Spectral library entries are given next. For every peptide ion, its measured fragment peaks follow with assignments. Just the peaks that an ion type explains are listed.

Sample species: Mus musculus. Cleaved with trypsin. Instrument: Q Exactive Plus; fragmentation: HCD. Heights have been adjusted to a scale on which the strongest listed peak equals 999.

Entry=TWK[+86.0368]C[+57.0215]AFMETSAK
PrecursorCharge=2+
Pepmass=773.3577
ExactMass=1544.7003
No.|ProductMz|Abundance|Ion
1|104.053|39|imm(M)
2|120.081|74|imm(F)
3|129.102|136|y1-H2O
4|130.086|65|y1-NH3
5|133.043|23|imm(C(cam))
6|147.113|168|y1
7|159.092|284|imm(W)
8|204.080|39|int. C[+57.0215]A-CO
9|218.150|112|y2
10|232.076|96|int. C[+57.0215]A
11|233.096|35|int. ME-CO
12|251.122|50|int. FM-CO
13|260.140|999|a2
14|261.093|108|int. ME
15|270.125|30|b2-H2O
16|279.116|43|int. FM
17|288.135|333|b2
18|305.183|222|y3
19|344.128|27|int. MET-H2O
20|350.154|27|int. AFM
21|362.139|37|int. MET
22|375.171|152|int. K[+86.0368]C[+57.0215]
23|379.144|306|int. C[+57.0215]AF
24|388.222|41|y4-H2O
25|401.220|42|int. WK[+86.0368]
26|406.231|376|y4
27|408.160|41|int. FME
28|446.210|222|int. K[+86.0368]C[+57.0215]A
29|484.255|31|b3-H2O
30|502.270|203|b3
31|510.189|58|int. C[+57.0215]AFM
32|517.263|89|y5-H2O
33|535.274|241|y5
34|593.277|76|int. K[+86.0368]C[+57.0215]AF
35|629.801|25|y10^2
36|648.305|39|y6-H2O
37|666.315|303|y6
38|733.334|23|b5
39|813.383|290|y7
40|884.422|432|y8
41|1027.422|59|y9-NH3
42|1044.451|652|y9
43|1240.566|32|y10-H2O
44|1258.583|404|y10
Chance of being right: 90%

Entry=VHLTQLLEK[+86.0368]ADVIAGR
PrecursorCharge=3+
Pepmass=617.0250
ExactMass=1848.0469
No.|ProductMz|Abundance|Ion
1|102.055|55|imm(E)
2|110.072|81|imm(H)
3|112.087|27|imm(R-NH3)
4|158.092|77|y1-NH3
5|175.119|171|y1
6|185.129|29|int. IA
7|185.165|45|int. VI-CO
8|187.145|261|int. LT-CO
9|197.129|26|int. LT-H2O
10|199.182|27|int. LL-CO
11|213.160|30|int. VI
12|215.114|65|y2-NH3
13|215.141|38|int. LT
14|223.156|26|int. HL-CO
15|227.178|31|int. LL
16|230.115|39|int. TQ
17|232.142|138|y2
18|237.135|375|b2
19|242.151|57|int. QL
20|243.135|53|int. LE
21|251.151|70|int. HL
22|290.166|41|b5^2
23|303.178|337|y3
24|325.188|43|int. LTQ-H2O
25|326.171|142|int. EK[+86.0368]-H2O
26|328.189|40|int. DVI
27|343.199|98|int. LTQ
28|344.184|86|int. EK[+86.0368]
29|346.712|30|b6^2
30|350.220|298|b3
31|355.234|27|int. QLL
32|399.232|62|y4-NH3
33|401.204|95|int. K[+86.0368]AD
34|416.263|524|y4
35|433.258|62|b4-H2O
36|451.269|110|b4
37|456.286|65|int. LTQL
38|458.270|36|y8^2
39|480.259|40|int. HLTQ
40|515.332|645|y5
41|561.316|163|b5-H2O
42|579.328|499|b5
43|630.359|991|y6
44|664.418|86|a6
45|674.399|50|b6-H2O
46|692.411|715|b6
47|701.396|999|y7
48|777.498|48|a7
49|805.497|276|b7
50|897.517|33|y8-H2O
51|906.540|43|a8
52|915.528|391|y8
53|934.541|374|b8
54|1026.558|100|y9-H2O
55|1044.573|369|y9
56|1157.660|57|y10
57|1334.732|27|b11
Chance of being right: 90%

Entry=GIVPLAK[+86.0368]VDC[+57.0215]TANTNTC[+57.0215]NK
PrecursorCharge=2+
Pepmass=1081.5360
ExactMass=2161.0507
No.|ProductMz|Abundance|Ion
1|129.102|204|y1-H2O
2|130.087|81|y1-NH3
3|133.043|99|imm(C(cam))
4|143.118|514|a2
5|171.112|655|b2
6|261.157|162|y2
7|270.181|231|b3
8|282.182|986|int. PLA
9|367.236|206|b4
10|385.247|218|int. AK[+86.0368]V
11|399.262|180|int. LAK[+86.0368]
12|421.187|324|y3
13|496.315|766|int. PLAK[+86.0368]
14|522.238|352|y4
15|551.358|145|b6
16|595.385|384|int. PLAK[+86.0368]V
17|636.281|498|y5
18|710.411|191|int. PLAK[+86.0368]VD
19|737.330|497|y6
20|765.490|122|b7
21|834.343|155|y7-NH3
22|851.374|472|y7
23|922.411|371|y8
24|946.946|170|y16^2
25|1023.464|288|y9
26|1183.482|444|y10
27|1280.512|139|y11-H2O
28|1281.482|167|y11-NH3
29|1298.521|999|y11
30|1397.587|465|y12
31|1611.731|188|y13
32|1682.741|111|y14
Chance of being right: 90%

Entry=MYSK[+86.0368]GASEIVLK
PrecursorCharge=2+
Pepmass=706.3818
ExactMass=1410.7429
No.|ProductMz|Abundance|Ion
1|104.053|90|imm(M)
2|129.067|18|int. GA
3|129.103|100|y1-H2O
4|130.087|93|y1-NH3
5|136.076|248|imm(Y)
6|147.113|198|y1
7|199.071|32|int. SE-H2O
8|215.139|22|int. EI-CO
9|217.083|55|int. SE
10|242.187|25|y2-H2O
11|243.134|35|int. EI
12|251.104|36|int. YS
13|260.197|239|y2
14|267.116|999|a2
15|272.163|23|int. K[+86.0368]G
16|274.176|39|int. SK[+86.0368]-CO
17|284.162|56|int. SK[+86.0368]-H2O
18|295.112|206|b2
19|302.171|101|int. SK[+86.0368]
20|330.165|63|int. SEI
21|341.182|40|int. SK[+86.0368]G-H2O
22|343.199|60|int. K[+86.0368]GA
23|345.141|85|int. GASE
24|359.194|93|int. SK[+86.0368]G
25|359.265|162|y3
26|382.145|53|b3
27|401.206|30|int. ASEI
28|429.233|24|int. SEIV
29|430.233|114|int. SK[+86.0368]GA
30|472.351|79|y4
31|515.814|43|y9^2
32|601.394|51|y5
33|688.428|104|y6
34|759.458|72|y7
35|816.485|634|y8
36|1030.613|123|y9
37|1099.631|40|y10-H2O
38|1117.650|265|y10
Chance of being right: 90%